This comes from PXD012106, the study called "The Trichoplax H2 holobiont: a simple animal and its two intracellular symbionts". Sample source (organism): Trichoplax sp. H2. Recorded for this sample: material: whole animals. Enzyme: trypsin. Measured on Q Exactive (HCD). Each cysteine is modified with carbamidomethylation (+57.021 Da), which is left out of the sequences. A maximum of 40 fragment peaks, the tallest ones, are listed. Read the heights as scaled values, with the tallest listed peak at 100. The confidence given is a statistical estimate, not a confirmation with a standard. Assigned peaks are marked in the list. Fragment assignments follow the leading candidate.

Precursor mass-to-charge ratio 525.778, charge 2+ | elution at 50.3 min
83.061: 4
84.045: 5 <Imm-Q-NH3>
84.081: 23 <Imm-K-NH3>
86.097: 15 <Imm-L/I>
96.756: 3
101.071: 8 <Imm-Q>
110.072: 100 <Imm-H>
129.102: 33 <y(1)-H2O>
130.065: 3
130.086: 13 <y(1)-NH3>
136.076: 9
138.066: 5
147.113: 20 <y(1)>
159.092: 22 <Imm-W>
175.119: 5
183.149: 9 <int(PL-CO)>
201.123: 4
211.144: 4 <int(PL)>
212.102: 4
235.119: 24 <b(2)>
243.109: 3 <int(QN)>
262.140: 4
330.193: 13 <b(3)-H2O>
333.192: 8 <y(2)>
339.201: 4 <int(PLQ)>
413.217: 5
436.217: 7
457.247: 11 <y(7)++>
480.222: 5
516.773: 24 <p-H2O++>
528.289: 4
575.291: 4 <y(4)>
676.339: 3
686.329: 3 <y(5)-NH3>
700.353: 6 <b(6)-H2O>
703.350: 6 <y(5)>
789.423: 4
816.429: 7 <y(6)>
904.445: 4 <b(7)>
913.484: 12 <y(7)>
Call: HPLQNQWK, 99%
Elemental formula: C48H71N15O12; Calculated monoisotopic mass: 1049.5407 Da; Intensity explained: 84%; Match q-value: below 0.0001; Measured neutral mass: 1049.541 Da; Order not shown by the fragments: N5-Q6